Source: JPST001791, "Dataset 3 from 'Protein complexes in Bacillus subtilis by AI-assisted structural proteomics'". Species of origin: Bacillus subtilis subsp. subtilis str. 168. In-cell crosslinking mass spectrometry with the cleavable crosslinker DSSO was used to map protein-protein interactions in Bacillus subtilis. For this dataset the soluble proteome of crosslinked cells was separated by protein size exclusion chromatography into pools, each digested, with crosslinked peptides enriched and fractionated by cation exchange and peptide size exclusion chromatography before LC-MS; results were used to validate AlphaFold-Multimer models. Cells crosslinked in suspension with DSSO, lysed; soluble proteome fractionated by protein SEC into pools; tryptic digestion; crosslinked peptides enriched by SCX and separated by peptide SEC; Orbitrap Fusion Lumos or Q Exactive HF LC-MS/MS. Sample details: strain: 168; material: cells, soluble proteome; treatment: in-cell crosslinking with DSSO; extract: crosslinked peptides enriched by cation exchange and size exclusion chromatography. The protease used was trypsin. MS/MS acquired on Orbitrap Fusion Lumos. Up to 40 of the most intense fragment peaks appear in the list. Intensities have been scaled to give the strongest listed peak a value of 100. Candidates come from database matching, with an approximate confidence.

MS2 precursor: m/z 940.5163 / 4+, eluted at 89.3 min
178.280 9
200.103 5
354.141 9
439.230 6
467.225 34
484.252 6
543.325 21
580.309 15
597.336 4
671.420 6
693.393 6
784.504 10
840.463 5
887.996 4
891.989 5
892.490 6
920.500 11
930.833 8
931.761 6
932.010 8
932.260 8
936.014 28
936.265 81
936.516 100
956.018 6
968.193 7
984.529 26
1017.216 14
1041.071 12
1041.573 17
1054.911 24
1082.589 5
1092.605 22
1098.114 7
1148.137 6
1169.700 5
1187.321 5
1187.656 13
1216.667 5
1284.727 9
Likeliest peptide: QAGNIILFIDELHTLIGAGGAEGAIDASNILKPSLAR
Estimated probability: 0.90
Modified residues: none
Theoretical neutral mass: 3758.0367 Da
Error: -0.2 ppm
Bond coverage: 17 of 36
Protein match: Negative regulator of genetic competence ClpC/MecB (clpC, P37571)
Position in protein: 270-306
Protein's organism: Bacillus subtilis
Measured neutral mass: 3758.036 Da
Peak identities: 200.103 = b2; 354.141 = b4-NH3; 467.225 = b5-NH3; 484.252 = b5; 543.325 = y5; 580.309 = b6-NH3; 597.336 = b6; 671.420 = y6; 693.393 = b7-NH3; 784.504 = y7; 840.463 = b8-NH3; 887.996 = b16-NH3++; 891.989 = y18++; 892.490 = y18++ isotope; 920.500 = y19++; 936.014 = precursor-H2O++++; 936.265 = precursor-NH3++++; 936.516 = precursor-NH3++++ isotope; 956.018 = y20++; 968.193 = y29+++; 984.529 = y21++; 1017.216 = y30+++; 1041.071 = y22++; 1041.573 = y22++ isotope; 1054.911 = y31+++; 1092.605 = y32+++; 1148.137 = y24++; 1169.700 = y11; 1187.321 = y35+++; 1187.656 = y35+++ isotope; 1216.667 = y25++; 1284.727 = y12